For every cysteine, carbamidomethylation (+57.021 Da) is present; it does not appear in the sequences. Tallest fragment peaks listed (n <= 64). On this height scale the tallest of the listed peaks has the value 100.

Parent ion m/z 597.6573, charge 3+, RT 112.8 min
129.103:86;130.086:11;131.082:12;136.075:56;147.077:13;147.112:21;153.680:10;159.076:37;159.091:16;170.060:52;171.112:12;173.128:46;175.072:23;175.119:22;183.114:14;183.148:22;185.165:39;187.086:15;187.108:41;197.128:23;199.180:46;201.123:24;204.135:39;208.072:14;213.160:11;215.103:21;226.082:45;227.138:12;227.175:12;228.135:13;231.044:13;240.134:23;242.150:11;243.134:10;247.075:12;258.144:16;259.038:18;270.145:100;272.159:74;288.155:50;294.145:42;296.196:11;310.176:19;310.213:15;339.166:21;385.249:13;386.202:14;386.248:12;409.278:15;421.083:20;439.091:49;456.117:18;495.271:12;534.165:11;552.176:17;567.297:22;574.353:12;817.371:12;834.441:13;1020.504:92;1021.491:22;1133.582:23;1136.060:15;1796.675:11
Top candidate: SSLVSALLGEMEKLEGK - confident
Monoisotopic mass: 1789.9496 Da
Intensity explained: 40%
Bond coverage: 8 of 16
Protein match: ATP-binding cassette sub-family C member 3 (ABCC3, O15438)
Protein's organism: Homo sapiens
Labelled peaks:
129.103:86 [y1-H2O];130.086:11 [y1-NH3];131.082:12 [unassigned];136.075:56 [unassigned];147.077:13 [a2];147.112:21 [y1];153.680:10 [unassigned];159.076:37 [unassigned];159.091:16 [unassigned];170.060:52 [unassigned];171.112:12 [unassigned];173.128:46 [unassigned];175.072:23 [b2];175.119:22 [unassigned];183.114:14 [unassigned];183.148:22 [unassigned];185.165:39 [unassigned];187.086:15 [unassigned];187.108:41 [y2-NH3];197.128:23 [unassigned];199.180:46 [unassigned];201.123:24 [unassigned];204.135:39 [y2];208.072:14 [unassigned];213.160:11 [unassigned];215.103:21 [unassigned];226.082:45 [unassigned];227.138:12 [unassigned];227.175:12 [unassigned];228.135:13 [unassigned];231.044:13 [unassigned];240.134:23 [int(VSA-H2O)];242.150:11 [unassigned];243.134:10 [unassigned];247.075:12 [unassigned];258.144:16 [int(VSA)];259.038:18 [unassigned];270.145:100 [b3-H2O];272.159:74 [int(SAL)];288.155:50 [b3];294.145:42 [unassigned];296.196:11 [unassigned];310.176:19 [unassigned];310.213:15 [unassigned];339.166:21 [unassigned];385.249:13 [unassigned];386.202:14 [unassigned];386.248:12 [unassigned];409.278:15 [unassigned];421.083:20 [unassigned];439.091:49 [unassigned];456.117:18 [unassigned];495.271:12 [unassigned];534.165:11 [unassigned];552.176:17 [unassigned];567.297:22 [y10++];574.353:12 [y5];817.371:12 [unassigned];834.441:13 [y7];1020.504:92 [y9];1021.491:22 [unassigned];1133.582:23 [y10];1136.060:15 [unassigned];1796.675:11 [unassigned]

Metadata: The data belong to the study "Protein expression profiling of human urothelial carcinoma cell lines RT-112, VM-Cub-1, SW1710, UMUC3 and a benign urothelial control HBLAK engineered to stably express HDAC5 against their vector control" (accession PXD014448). The sample was obtained from Homo sapiens. Sample conditions: strain: SW1710; material: cultured cells; genotype: empty vector control; health: urothelial carcinoma; medium: DMEM GlutaMAX with 10% fetal calf serum. enzyme=trypsin. Which instrument and fragmentation? Q Exactive and HCD.